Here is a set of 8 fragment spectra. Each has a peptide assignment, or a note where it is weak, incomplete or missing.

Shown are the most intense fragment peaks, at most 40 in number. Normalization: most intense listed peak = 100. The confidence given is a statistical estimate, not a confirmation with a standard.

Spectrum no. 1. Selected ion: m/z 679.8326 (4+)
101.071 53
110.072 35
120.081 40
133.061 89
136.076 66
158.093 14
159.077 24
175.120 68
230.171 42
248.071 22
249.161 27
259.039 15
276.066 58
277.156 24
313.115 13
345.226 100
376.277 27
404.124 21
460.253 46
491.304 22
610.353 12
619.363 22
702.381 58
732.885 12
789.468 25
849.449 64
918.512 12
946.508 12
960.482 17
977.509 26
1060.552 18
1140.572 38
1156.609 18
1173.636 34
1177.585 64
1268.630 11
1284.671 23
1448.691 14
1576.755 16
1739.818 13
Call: DC[+57.0215]QLNAHK[+229.1629]DHQYQFLEDAVR [0.99]
Modifications: carbamidomethylation on C2 and a TMT 6/10/11-plex tag on K8 | Source protein: Transcription intermediary factor 1-beta (TRIM28, Q13263)
Peak assignments:
y1: 175.120
y3: 345.226
y4: 460.253
y6: 702.381
y7: 849.449
y8: 977.509
y9: 1140.572
y10: 1268.630
b2: 276.066
b3: 404.124
b10: 1448.691
b11: 1576.755
b12: 1739.818
y1-NH3: 158.093
y8-NH3: 960.482
a2: 248.071
int. HK[+229.1629]D: 610.353
imm Q: 101.071
imm H: 110.072
imm F: 120.081
imm Y: 136.076
intact tag: 230.171

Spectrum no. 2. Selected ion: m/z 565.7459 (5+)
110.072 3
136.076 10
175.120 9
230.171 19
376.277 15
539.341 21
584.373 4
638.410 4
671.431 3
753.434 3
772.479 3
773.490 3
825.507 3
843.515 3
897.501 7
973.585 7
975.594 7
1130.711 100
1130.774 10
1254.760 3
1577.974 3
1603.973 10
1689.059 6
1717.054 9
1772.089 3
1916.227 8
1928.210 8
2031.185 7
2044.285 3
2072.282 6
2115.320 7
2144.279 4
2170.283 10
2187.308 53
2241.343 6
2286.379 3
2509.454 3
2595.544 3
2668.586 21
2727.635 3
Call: [+229.1629]-PTRPTDK[+229.1629]PLRLPLQDVYK[+229.1629] [0.90]
Modifications: a TMT 6/10/11-plex tag on the N-terminus, a TMT 6/10/11-plex tag on K7 and a TMT 6/10/11-plex tag on K18
Peak assignments:
y1: 376.277
y2: 539.341
y3: 638.410
y4: 753.434
y12: 1928.210
y14: 2144.279
y15: 2241.343
b3: 584.373
b6: 897.501
b7: 1254.760
b14: 2072.282
b15: 2187.308
b16: 2286.379
b10-NH3: 1603.973
b11-NH3: 1717.054
b15-NH3: 2170.283
a14: 2044.285
imm Y: 136.076
intact tag: 230.171

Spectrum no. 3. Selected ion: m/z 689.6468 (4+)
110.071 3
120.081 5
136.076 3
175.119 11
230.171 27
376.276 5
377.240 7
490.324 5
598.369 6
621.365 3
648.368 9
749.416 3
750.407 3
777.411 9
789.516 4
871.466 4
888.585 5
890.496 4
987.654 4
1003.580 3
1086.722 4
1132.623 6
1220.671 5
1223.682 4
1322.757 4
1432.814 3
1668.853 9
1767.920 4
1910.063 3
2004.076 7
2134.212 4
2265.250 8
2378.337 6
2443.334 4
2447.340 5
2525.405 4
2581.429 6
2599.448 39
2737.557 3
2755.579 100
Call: [+229.1629]-FIMESGAK[+229.1629]GC[+57.0215]EVVVSGK[+229.1629]LR selected as M+1 [0.99]
Modifications: a TMT 6/10/11-plex tag on the N-terminus, a TMT 6/10/11-plex tag on K8, carbamidomethylation on C10 and a TMT 6/10/11-plex tag on K17 | Source protein: Small ribosomal subunit protein uS3 (RPS3, P23396)
Peak assignments:
y1: 175.119
y5: 789.516
y6: 888.585
y7: 987.654
y8: 1086.722
y11: 1432.814
y16: 2134.212
y17: 2265.250
y18: 2378.337
b1: 377.240
b2: 490.324
b3: 621.365
b4: 750.407
b8: 1322.757
b11: 1668.853
b12: 1767.920
imm F: 120.081
intact tag: 230.171

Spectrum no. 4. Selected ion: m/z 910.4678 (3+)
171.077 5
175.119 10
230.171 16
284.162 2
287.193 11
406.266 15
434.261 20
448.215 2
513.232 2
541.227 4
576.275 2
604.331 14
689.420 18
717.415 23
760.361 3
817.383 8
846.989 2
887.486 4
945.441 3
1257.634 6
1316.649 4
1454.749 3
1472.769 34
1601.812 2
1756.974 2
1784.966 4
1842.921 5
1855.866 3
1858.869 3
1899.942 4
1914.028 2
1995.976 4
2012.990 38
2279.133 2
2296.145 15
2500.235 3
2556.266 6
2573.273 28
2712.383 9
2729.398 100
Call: [+229.1629]-GFP[+15.9949]GLP[+15.9949]GPSGEP[+15.9949]GK[+229.1629]QGPSGASGER [0.75]; another sequence or form [0.25]
Peak assignments:
y1: 175.119
y4: 448.215
y6: 576.275
y8: 760.361
y9: 817.383
y10: 945.441
y13: 1472.769
y14: 1601.812
y17: 1842.921
y18: 1899.942
y19: 2012.990
y22: 2296.145
b1: 287.193
b2: 434.261
b4: 604.331
b5: 717.415
b7: 887.486
b11: 1257.634
b14: 1784.966
y13-H2O: 1454.749
y19-NH3: 1995.976
y22-NH3: 2279.133
a2: 406.266
a5: 689.420
a14: 1756.974
parent: 2729.398
int. P[+15.9949]G: 171.077
int. P[+15.9949]GL: 284.162
int. P[+15.9949]GPSGE: 541.227
intact tag: 230.171

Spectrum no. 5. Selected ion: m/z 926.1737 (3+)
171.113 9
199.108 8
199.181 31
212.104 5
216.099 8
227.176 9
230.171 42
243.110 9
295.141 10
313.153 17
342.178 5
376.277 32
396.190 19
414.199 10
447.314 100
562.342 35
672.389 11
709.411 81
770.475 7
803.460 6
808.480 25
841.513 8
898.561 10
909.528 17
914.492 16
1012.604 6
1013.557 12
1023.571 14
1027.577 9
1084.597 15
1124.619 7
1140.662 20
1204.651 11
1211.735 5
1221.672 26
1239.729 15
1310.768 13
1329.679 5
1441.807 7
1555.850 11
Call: LIGDAAK[+229.1629]NQVAMNPTNTVFDAK[+229.1629] [0.99]
Modifications: a TMT 6/10/11-plex tag on K7 and a TMT 6/10/11-plex tag on K22 | Source protein: Heat shock cognate 71 kDa protein (HSPA8, P11142)
Peak assignments:
y1: 376.277
y2: 447.314
y3: 562.342
y4: 709.411
y5: 808.480
y6: 909.528
y7: 1023.571
y8: 1124.619
y9: 1221.672
b2: 227.176
b7: 898.561
b8: 1012.604
b9: 1140.662
b10: 1239.729
b11: 1310.768
b12: 1441.807
b13: 1555.850
y9-NH3: 1204.651
a2: 199.181
a10: 1211.735
int. IG: 171.113
int. PT: 199.108
int. NP: 212.104
int. TN: 216.099
int. NQ: 243.110
int. NPT-H2O: 295.141
int. NPT: 313.153
int. NQV: 342.178
int. PTNT: 414.199
intact tag: 230.171

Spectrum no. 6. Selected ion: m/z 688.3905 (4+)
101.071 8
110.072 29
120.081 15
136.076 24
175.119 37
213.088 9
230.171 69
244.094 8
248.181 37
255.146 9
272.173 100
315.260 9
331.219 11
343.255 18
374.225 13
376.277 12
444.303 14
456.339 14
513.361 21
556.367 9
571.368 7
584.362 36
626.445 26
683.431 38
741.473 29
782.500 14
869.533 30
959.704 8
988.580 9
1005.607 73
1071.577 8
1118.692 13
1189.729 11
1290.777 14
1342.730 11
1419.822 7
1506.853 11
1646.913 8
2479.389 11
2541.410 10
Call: [+229.1629]-IIGLDQVAGM[+15.9949]SETALPGAFK[+229.1629]TR selected as M+1 [0.99]
Modifications: a TMT 6/10/11-plex tag on the N-terminus, oxidation on M10 and a TMT 6/10/11-plex tag on K20 | Source protein: Myosin-9 (MYH9, P35579)
Peak assignments:
y1: 175.119
y7: 1005.607
y8: 1118.692
y9: 1189.729
y10: 1290.777
y11: 1419.822
y12: 1506.853
b1: 343.255
b2: 456.339
b3: 513.361
b4: 626.445
b5: 741.473
b6: 869.533
y7-NH3: 988.580
y14-CH4SO: 1646.913
a1: 315.260
int. DQ: 244.094
imm Q: 101.071
imm F: 120.081
intact tag: 230.171

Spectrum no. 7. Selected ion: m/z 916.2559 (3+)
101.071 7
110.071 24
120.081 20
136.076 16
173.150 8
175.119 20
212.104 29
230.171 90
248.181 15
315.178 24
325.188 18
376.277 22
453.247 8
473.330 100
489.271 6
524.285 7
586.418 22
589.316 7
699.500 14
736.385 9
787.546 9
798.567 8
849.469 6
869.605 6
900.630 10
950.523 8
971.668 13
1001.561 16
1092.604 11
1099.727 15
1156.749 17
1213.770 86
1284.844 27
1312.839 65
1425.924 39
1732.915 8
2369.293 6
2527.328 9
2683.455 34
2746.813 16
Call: [+229.1629]-K[+229.1629]VTIAQGGVLPNIQAVLLPK[+229.1629] [0.99]
Modifications: a TMT 6/10/11-plex tag on the N-terminus, a TMT 6/10/11-plex tag on K1 and a TMT 6/10/11-plex tag on K20
Peak assignments:
y1: 376.277
y2: 473.330
y3: 586.418
y4: 699.500
y5: 798.567
y6: 869.605
b3: 787.546
b4: 900.630
b5: 971.668
b6: 1099.727
b7: 1156.749
b8: 1213.770
b9: 1312.839
b10: 1425.924
a9: 1284.844
int. PN: 212.104
int. LPN: 325.188
int. PNIQ: 453.247
int. PNIQA: 524.285
imm Q: 101.071
intact tag: 230.171

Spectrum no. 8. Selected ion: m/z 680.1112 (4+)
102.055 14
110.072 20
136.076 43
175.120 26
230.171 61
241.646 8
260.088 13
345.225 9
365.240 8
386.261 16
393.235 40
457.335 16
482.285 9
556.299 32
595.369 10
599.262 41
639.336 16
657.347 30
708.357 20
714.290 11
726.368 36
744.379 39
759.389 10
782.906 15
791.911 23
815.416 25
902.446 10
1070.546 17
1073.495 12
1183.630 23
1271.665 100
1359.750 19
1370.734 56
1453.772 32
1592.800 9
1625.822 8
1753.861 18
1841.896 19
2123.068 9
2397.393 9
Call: VK[+229.1629]YETELAMRQSVENDIHGLR [0.90]
Modifications: a TMT 6/10/11-plex tag on K2 | Source protein: Keratin, type I cytoskeletal 18 (KRT18, P05783)
Peak assignments:
y1: 175.120
y3: 345.225
y4: 482.285
y4++: 241.646
y5: 595.369
y14: 1625.822
b2: 457.335
b16: 2123.068
b16+++: 708.357
b9-NH3++: 639.336
imm E: 102.055
imm H: 110.072
imm Y: 136.076
intact tag: 230.171

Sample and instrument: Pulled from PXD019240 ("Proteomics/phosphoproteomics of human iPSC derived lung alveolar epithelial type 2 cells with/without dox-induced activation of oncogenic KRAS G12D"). Species of origin: Homo sapiens. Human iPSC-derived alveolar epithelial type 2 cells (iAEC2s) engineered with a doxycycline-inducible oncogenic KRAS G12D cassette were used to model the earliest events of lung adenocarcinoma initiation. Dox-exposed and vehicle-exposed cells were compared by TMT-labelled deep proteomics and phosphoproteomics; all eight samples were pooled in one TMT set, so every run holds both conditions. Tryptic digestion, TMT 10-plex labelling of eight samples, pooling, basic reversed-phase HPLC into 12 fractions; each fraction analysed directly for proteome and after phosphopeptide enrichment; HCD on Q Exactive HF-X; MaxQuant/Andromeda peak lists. The digestion used trypsin. The spectra were recorded on Q Exactive HF-X. Note that fragments of known charge are reported as if singly charged.